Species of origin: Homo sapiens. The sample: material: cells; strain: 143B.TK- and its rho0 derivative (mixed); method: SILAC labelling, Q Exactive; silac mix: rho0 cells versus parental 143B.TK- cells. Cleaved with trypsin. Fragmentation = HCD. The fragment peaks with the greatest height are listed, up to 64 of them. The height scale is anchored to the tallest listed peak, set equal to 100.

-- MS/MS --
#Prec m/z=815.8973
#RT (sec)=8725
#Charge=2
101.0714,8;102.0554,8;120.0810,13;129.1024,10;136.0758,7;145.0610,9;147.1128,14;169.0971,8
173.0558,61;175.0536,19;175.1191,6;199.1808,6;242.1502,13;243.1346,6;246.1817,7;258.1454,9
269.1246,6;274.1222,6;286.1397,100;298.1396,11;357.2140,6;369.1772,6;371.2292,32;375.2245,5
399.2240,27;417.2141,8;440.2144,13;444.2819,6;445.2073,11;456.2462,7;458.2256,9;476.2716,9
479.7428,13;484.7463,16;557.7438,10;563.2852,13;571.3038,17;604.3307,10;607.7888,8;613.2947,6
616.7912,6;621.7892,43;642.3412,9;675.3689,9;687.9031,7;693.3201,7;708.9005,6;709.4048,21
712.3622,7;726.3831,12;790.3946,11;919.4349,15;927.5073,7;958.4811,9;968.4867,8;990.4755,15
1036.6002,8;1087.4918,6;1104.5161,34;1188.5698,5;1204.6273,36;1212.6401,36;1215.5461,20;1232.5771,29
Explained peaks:
286.14 b2
173.06 b1
1104.52 y11
371.23 a3
1232.58 y12
399.22 b3
1215.55 y12-NH3
919.43 y9
990.48 y10
147.11 y1
242.15 internal IQ
790.39 y8
604.33 y6
129.10 y1-H2O
258.15 a2
476.27 y4
675.37 y7
145.06 a1
607.79 y12-H2O(2+)
102.06 immonium E
101.07 immonium Q
712.36 b6
246.18 y2
616.79 y12(2+)
1087.49 y11-NH3
357.21 y3-H2O
375.22 y3
Putative peptide: (carb)-ELIQNAEDAGATEVK
Confidence: very strong
Monoisotopic mass: 1629.7846 Da
Precursor error: -2.8 ppm
Explained intensity: 53%
Cleavages seen: 13 of 14
Protein: Sacsin (SACS, Q9NZJ4)
Protein's organism: Homo sapiens
Observed mass: 1629.780 Da